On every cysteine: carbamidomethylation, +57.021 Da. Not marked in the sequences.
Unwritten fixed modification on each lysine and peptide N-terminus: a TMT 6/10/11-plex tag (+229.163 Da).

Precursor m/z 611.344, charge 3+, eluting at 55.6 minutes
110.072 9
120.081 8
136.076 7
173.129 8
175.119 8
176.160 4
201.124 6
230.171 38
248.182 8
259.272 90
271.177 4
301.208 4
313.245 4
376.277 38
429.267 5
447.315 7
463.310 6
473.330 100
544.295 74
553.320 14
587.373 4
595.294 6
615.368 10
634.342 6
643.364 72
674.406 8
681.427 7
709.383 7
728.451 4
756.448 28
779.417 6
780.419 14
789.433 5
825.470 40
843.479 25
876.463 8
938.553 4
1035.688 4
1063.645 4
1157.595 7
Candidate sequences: {"AQDVISLSDSNPK": 0.99}
PTMs: only the fixed ones; Molecular formula: C73[13C]8H136N18[15N]2O27; Source protein: Acireductone dioxygenase (mtnD, O31669); Position in protein: 76-88; Precursor neutral mass: 1831.010 Da; Stretches of unproven order: none
Fragment ions: 376.28 -> y1, 473.33 -> y2, 587.37 -> y3, 674.41 -> y4, 789.43 -> y5, 876.46 -> y6, 301.21 -> b1, 429.27 -> b2, 544.30 -> b3, 643.36 -> b4, 756.45 -> b5, 843.48 -> b6, 825.47 -> b6-H2O, 938.55 -> b7-H2O, 615.37 -> a4, 728.45 -> a5, 173.13 -> int IS-CO, 201.12 -> int IS, 230.17 -> intact tag

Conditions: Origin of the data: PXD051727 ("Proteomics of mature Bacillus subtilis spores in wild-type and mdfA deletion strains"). Source organism: Bacillus subtilis PY79. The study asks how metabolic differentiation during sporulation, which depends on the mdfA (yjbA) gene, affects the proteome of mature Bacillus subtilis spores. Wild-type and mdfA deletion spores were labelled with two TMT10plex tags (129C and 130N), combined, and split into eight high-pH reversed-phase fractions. Recorded for this sample: strain: PY79; material: mature spores; extract: high pH reversed-phase peptide fraction; fraction: 3. Proteins were digested with trypsin. Run on Orbitrap Fusion.